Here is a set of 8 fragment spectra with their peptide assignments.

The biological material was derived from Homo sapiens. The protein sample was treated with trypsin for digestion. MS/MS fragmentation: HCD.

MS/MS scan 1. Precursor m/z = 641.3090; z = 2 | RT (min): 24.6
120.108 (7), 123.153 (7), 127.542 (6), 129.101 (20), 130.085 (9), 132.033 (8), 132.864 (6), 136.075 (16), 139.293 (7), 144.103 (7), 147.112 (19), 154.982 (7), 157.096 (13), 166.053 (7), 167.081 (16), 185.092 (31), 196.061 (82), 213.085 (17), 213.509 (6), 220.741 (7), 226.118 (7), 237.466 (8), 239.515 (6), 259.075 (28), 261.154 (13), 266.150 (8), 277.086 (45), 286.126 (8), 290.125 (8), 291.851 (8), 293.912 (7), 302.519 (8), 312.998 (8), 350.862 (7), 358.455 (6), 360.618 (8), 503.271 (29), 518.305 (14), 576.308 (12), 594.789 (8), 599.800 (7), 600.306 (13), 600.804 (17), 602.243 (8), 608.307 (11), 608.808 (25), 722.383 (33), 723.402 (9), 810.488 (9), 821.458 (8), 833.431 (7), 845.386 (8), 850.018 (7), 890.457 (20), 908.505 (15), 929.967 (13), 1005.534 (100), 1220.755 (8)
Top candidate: EM(+15.99)PSVFGKENK, probability 0.99
Ion assignments:
129.101  y1-H2O
130.085  y1-NH3
147.112  y1
213.085  b2-CH4SO
259.075  b2-H2O
261.154  y2
277.086  b2
503.271  y9^2+
722.383  y6
821.458  y7
890.457  y8-H2O
1005.534  y9

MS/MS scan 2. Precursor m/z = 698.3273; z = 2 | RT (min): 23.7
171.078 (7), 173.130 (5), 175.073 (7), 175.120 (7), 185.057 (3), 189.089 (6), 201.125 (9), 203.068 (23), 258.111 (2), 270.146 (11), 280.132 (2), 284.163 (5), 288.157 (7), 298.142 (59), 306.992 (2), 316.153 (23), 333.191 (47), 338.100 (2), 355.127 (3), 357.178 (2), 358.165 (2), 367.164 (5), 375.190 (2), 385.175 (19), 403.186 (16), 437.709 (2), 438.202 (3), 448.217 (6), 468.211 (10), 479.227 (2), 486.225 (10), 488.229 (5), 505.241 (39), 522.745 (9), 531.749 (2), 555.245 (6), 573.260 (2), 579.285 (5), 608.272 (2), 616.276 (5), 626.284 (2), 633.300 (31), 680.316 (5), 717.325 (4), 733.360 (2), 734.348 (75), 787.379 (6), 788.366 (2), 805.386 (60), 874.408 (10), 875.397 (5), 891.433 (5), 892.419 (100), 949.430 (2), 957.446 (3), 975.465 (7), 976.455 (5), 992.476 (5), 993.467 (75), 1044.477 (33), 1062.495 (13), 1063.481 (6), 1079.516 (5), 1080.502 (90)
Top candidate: DSLSTSATQGN(+0.98)GTR, probability 0.99
Ion assignments:
171.078  int(ST-H2O)
173.130  int(SL-CO)
175.073  a2
175.120  y1
185.057  b2-H2O
189.089  int(ST)
201.125  int(SL)
203.068  b2
288.157  a3
298.142  b3-H2O
316.153  b3
333.191  y3
375.190  a4
385.175  b4-H2O
403.186  b4
437.709  y9-H2O^2+
438.202  y9-NH3^2+
448.217  y4
486.225  b5-H2O
488.229  y10-H2O^2+
505.241  y5
531.749  y11-H2O^2+
573.260  b6-H2O
616.276  y6-NH3
633.300  y6
717.325  y7-NH3
734.348  y7
787.379  y8-H2O
788.366  y8-NH3
805.386  y8
874.408  y9-H2O
875.397  y9-NH3
892.419  y9
975.465  y10-H2O
993.467  y10
1062.495  y11-H2O
1063.481  y11-NH3
1080.502  y11

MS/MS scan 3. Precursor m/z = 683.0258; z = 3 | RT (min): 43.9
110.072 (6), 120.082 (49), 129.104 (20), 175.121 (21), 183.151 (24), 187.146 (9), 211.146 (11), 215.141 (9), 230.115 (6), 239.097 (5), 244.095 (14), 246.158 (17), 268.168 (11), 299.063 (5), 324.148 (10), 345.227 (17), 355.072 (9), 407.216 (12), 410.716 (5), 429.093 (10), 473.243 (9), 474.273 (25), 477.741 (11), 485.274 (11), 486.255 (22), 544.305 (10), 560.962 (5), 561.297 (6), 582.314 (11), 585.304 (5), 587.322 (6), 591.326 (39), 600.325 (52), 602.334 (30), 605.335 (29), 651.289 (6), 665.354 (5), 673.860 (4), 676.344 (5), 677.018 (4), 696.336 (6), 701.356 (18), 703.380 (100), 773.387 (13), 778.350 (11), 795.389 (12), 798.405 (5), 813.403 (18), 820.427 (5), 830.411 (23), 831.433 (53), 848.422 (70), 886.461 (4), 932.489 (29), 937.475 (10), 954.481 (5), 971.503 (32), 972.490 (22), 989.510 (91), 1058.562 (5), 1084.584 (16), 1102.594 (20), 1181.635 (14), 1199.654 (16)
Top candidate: DQKLDTFPLGTQTQEVAR, probability 0.99
Ion assignments:
120.082  F immonium
175.121  y1
183.151  int(PL-CO)
211.146  int(PL)
230.115  int(TQ)
244.095  b2
246.158  y2
268.168  int(PLG)
345.227  y3
407.216  y7-H2O^2+
473.243  b8^2+
474.273  y4
485.274  b4
486.255  y9-H2O^2+
585.304  y5-NH3
591.326  y11-H2O^2+
600.325  y11^2+
602.334  y5
665.354  y12-NH3^2+
673.860  y12^2+
677.018  precursor-H2O^3+
701.356  b6
703.380  y6
773.387  y14-NH3^2+
820.427  a7
830.411  b7-H2O
831.433  y7
848.422  b7
932.489  y8
971.503  y9-H2O
972.490  y9-NH3
989.510  y9
1058.562  b9
1084.584  y10-H2O
1102.594  y10
1181.635  y11-H2O
1199.654  y11

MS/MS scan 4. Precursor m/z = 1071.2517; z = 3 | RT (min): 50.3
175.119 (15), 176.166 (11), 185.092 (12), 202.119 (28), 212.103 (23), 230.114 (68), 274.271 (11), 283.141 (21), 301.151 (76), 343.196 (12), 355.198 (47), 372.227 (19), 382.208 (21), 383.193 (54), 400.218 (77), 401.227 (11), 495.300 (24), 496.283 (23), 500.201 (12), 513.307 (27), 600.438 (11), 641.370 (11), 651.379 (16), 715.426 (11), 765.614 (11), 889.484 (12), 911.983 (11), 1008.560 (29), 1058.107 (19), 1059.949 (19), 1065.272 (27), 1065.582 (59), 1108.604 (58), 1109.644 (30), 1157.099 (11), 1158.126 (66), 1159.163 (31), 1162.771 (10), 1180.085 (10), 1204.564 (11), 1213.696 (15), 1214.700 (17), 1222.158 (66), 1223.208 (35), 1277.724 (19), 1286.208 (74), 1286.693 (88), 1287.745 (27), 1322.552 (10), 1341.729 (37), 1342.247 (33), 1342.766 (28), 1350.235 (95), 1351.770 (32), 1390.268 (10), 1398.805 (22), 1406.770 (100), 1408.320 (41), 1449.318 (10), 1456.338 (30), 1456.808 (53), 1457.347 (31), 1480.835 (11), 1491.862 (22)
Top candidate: QTAVLQQQVTVNTEELKGTEVQLTELRR, probability 0.90
Ion assignments:
175.119  y1
202.119  a2
212.103  b2-H2O
230.114  b2
283.141  b3-H2O
301.151  b3
343.196  int(QLT)
372.227  a4
382.208  b4-H2O
383.193  b4-NH3
400.218  b4
495.300  b5-H2O
496.283  b5-NH3
513.307  b5
641.370  b6
1065.582  precursor-NH3^3+
1108.604  y19^2+
1158.126  y20^2+
1222.158  y21^2+
1286.208  y22^2+
1341.729  y23-NH3^2+
1350.235  y23^2+
1406.770  y24^2+

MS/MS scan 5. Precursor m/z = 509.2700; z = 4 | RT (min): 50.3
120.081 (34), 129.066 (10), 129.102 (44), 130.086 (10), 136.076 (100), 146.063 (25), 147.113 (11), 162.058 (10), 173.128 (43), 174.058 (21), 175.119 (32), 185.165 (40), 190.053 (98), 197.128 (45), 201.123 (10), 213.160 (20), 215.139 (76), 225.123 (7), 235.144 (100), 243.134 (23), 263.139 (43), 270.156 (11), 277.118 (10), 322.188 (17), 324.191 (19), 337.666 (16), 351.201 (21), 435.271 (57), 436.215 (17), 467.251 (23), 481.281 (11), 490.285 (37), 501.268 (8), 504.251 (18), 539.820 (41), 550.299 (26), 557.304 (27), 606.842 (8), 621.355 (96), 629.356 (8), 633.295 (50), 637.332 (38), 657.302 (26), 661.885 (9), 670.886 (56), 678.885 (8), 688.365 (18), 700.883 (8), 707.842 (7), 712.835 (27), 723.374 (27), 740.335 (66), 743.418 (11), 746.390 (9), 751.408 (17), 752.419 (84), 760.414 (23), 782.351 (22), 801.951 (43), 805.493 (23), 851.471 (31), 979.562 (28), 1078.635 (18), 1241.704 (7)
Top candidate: (+42.01)-M(+15.99)EIVYVYVKKRSEFGK, probability 0.99
Ion assignments:
120.081  F immonium
129.102  y1-H2O
130.086  y1-NH3
136.076  Y immonium
147.113  y1
162.058  a1
185.165  int(IV-CO)
190.053  b1
213.160  int(IV)
215.139  int(EI-CO)
225.123  int(EI-H2O)
235.144  int(VY-CO)
243.134  int(EI)
263.139  int(VY)
277.118  int(EF)
351.201  y3
467.251  b4-CH4SO
481.281  y8-H2O^2+
490.285  y8^2+
539.820  y9^2+
621.355  y10^2+
661.885  y11-H2O^2+
670.886  y11^2+
723.374  y6
743.418  y12-H2O^2+
752.419  y12^2+
801.951  y13^2+
851.471  y7
979.562  y8
1078.635  y9
1241.704  y10

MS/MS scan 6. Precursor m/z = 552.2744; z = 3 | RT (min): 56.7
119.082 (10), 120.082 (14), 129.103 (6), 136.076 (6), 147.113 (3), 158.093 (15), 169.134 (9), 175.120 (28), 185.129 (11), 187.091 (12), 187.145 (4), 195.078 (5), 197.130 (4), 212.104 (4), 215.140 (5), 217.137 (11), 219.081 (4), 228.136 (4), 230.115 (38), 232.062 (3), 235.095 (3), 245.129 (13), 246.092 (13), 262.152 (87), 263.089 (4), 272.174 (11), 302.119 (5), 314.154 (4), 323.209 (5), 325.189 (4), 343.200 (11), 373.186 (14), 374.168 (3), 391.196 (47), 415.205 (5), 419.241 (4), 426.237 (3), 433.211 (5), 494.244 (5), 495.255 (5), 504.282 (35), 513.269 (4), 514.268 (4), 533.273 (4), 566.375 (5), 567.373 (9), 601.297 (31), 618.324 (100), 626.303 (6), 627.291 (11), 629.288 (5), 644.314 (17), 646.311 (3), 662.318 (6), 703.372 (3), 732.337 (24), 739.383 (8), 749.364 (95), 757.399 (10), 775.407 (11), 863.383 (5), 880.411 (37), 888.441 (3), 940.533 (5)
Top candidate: TQLTSMLMMNLESR, probability 0.99
Ion assignments:
158.093  y1-NH3
175.120  y1
187.145  int(LT-CO)
197.130  int(LT-H2O)
212.104  b2-H2O
215.140  int(LT)
219.081  int(SM)
228.136  int(NL)
230.115  b2
235.095  int(MM-CO)
245.129  y2-NH3
246.092  int(MN)
262.152  y2
263.089  int(MM)
325.189  b3-H2O
343.200  b3
373.186  y3-H2O
374.168  y3-NH3
391.196  y3
426.237  b4-H2O
433.211  int(LTSM)
504.282  y4
513.269  b5-H2O
601.297  y5-NH3
618.324  y5
644.314  b6-H2O
662.318  b6
732.337  y6-NH3
749.364  y6
757.399  b7-H2O
775.407  b7
863.383  y7-NH3
880.411  y7
888.441  b8-H2O

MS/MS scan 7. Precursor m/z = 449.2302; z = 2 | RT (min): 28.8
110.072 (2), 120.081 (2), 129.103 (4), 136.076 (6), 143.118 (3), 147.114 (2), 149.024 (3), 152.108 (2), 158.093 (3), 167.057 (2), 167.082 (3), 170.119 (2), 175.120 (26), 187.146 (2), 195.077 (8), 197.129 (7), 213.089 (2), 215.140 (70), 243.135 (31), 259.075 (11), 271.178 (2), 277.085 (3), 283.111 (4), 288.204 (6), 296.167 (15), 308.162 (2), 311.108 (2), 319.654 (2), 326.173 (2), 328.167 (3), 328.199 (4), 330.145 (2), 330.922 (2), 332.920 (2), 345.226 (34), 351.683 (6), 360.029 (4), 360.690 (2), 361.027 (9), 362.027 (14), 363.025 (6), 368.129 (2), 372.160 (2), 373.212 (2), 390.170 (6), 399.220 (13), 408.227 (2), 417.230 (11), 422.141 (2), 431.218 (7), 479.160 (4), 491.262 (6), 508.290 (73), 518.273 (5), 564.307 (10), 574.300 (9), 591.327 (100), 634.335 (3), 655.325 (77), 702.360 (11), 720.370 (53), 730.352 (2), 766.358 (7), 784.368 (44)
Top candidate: LEM(+15.99)YGIR, probability 0.99
Ion assignments:
136.076  Y immonium
158.093  y1-NH3
175.120  y1
215.140  a2
243.135  b2
259.075  int(EM(+15.99)-H2O)
271.178  y2-NH3
277.085  int(EM(+15.99))
283.111  int(M(+15.99)Y-CO)
288.204  y2
296.167  y5-CH4SO^2+
311.108  int(M(+15.99)Y)
319.654  y5-NH3^2+
326.173  b3-CH4SO
328.167  y5^2+
328.199  y3-NH3
345.226  y3
368.129  int(M(+15.99)YG)
372.160  b3-H2O
390.170  b3
417.230  precursor-CH4SO^2+
491.262  y4-NH3
508.290  y4
591.327  y5-CH4SO
655.325  y5
720.370  y6-CH4SO
766.358  y6-H2O
784.368  y6

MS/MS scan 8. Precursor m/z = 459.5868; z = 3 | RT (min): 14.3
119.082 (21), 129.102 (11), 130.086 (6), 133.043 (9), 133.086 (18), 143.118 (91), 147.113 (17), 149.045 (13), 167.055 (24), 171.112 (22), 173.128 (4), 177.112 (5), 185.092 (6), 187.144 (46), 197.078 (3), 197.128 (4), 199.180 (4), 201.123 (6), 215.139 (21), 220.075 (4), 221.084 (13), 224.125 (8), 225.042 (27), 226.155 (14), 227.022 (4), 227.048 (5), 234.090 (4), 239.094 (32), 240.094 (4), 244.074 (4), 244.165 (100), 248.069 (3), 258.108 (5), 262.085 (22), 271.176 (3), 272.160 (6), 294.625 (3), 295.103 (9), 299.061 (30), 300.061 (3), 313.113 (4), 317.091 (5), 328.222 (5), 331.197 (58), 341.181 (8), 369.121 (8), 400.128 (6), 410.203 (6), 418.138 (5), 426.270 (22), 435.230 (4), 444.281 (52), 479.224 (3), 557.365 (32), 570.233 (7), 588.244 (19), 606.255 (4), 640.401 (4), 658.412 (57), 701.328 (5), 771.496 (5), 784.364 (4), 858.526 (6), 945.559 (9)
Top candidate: GLTC(+57.02)SSITILSPK, probability 0.99
Ion assignments:
129.102  y1-H2O
130.086  y1-NH3
133.043  C(cam) immonium
143.118  a2
147.113  y1
171.112  b2
173.128  int(SI-CO)
185.092  int(SP)
187.144  int(LT-CO)
197.128  int(LT-H2O)
201.123  int(SI)
215.139  int(LT)
220.075  int(C(+57.02)S-CO)
226.155  y2-H2O
234.090  int(TC(+57.02)-CO)
244.074  int(TC(+57.02)-H2O)
244.165  y2
248.069  int(C(+57.02)S)
262.085  int(TC(+57.02))
272.160  b3
328.222  int(ITI)
331.197  y3
426.270  y4-H2O
444.281  y4
557.365  y5
588.244  b6-H2O
606.255  b6
640.401  y6-H2O
658.412  y6
701.328  b7-H2O
771.496  y7
858.526  y8
945.559  y9